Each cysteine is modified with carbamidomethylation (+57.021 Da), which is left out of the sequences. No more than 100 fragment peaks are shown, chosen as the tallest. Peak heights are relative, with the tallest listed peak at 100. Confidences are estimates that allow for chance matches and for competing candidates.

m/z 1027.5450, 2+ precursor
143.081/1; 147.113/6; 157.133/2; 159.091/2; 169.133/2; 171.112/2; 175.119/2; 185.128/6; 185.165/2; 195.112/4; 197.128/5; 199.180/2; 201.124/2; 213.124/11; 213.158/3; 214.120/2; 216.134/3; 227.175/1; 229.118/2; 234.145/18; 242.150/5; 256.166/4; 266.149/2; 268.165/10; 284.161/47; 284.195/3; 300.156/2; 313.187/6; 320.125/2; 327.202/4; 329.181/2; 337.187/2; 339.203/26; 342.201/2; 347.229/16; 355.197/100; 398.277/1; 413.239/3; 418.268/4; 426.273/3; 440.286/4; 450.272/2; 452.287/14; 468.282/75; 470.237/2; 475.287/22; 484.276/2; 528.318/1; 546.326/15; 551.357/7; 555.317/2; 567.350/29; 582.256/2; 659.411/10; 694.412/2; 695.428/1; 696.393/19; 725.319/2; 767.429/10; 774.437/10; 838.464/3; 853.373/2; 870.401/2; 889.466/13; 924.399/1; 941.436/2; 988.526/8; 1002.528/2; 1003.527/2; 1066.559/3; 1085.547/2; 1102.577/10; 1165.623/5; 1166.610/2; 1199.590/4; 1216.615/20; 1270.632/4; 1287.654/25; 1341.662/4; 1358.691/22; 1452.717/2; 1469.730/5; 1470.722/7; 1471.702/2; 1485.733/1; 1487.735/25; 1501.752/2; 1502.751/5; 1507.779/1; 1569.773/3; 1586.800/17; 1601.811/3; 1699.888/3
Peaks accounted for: {"147.113": "y1 +K", "234.145": "y2 +S", "347.229": "y3 +L", "418.268": "y4 +A", "475.287": "y5 +G", "546.326": "y6 +A", "659.411": "y7 +L", "774.437": "y8 +D", "889.466": "y9 +D", "988.526": "y10 +V", "1102.577": "y11 +N", "1216.615": "y12 +N", "1287.654": "y13 +A", "1358.691": "y14 +A", "1487.735": "y15 +E", "1586.800": "y16 +V", "1699.888": "y17 +L", "213.124": "b2 +[Acetyl]-VA", "284.161": "b3 +A", "355.197": "b4 +A", "468.282": "b5 +L", "567.350": "b6 +V", "696.393": "b7 +E", "767.429": "b8 +A", "838.464": "b9 +A", "1066.559": "b11 +NN", "1165.623": "b12 +V", "216.134": "y2-H2O", "528.318": "y6-H2O", "1085.547": "y11-NH3", "1199.590": "y12-NH3", "1270.632": "y13-NH3", "1341.662": "y14-NH3", "1469.730": "y15-H2O", "1569.773": "y16-NH3", "195.112": "b2-H2O", "266.149": "b3-H2O", "337.187": "b4-H2O", "450.272": "b5-H2O", "185.128": "a2", "256.166": "a3", "327.202": "a4", "440.286": "a5", "143.081": "int AA", "185.165": "int LV-CO", "201.124": "int LS", "213.158": "int LV", "214.120": "int NV", "229.118": "int VE", "242.150": "int LAG", "284.195": "int ALV", "300.156": "int VEA", "313.187": "int LAGA", "329.181": "int GALS", "342.201": "int LVE", "413.239": "int ALVE", "1470.722": "y15-H2O M+1"}
Plausible peptides:
* [Acetyl]-VAAALVEAANNVDDLAGALSK, 90%
PTMs: acetylation on the N-terminus; Backbone bonds with an ion: 19 of 20; Order not fixed by the main ion series: V1-A2

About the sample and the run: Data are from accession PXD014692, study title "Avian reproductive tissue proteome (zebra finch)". The sample material stems from Taeniopygia guttata. Experimental condition: run type: fraction series; extract: RIPA buffer protein extract, SDS-PAGE in-gel tryptic digest. Enzyme used for proteolysis: trypsin. Acquisition details: instrument Q Exactive, fragmentation HCD.